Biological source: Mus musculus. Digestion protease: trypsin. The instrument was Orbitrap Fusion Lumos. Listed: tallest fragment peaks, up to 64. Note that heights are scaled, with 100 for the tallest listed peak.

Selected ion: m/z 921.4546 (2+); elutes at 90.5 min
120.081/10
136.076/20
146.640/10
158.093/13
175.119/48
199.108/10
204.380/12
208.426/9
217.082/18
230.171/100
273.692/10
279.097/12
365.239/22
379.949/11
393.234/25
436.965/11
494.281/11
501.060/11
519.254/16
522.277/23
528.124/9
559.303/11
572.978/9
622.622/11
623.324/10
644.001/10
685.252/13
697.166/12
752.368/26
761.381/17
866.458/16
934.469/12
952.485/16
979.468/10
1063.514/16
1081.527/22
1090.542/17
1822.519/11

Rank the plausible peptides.
(+229.16)-YETELSELEQSER, very high, 99%

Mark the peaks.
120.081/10 none
136.076/20 imm Y
146.640/10 none
158.093/13 y1-NH3
175.119/48 y1
199.108/10 none
204.380/12 none
208.426/9 none
217.082/18 internal SE
230.171/100 cleaved tag
273.692/10 none
279.097/12 none
365.239/22 a1
379.949/11 none
393.234/25 b1
436.965/11 none
494.281/11 a2
501.060/11 none
519.254/16 y4
522.277/23 b2
528.124/9 none
559.303/11 none
572.978/9 none
622.622/11 none
623.324/10 b3
644.001/10 none
685.252/13 none
697.166/12 none
752.368/26 b4
761.381/17 y6
866.458/16 none
934.469/12 b6-H2O
952.485/16 b6
979.468/10 none
1063.514/16 b7-H2O
1081.527/22 b7
1090.542/17 y9
1822.519/11 none

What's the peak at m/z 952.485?
m/z 952.485 is b6: the first 6 residues (YETELS), charge 1+.

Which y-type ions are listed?
y1, y4, y6 and y9.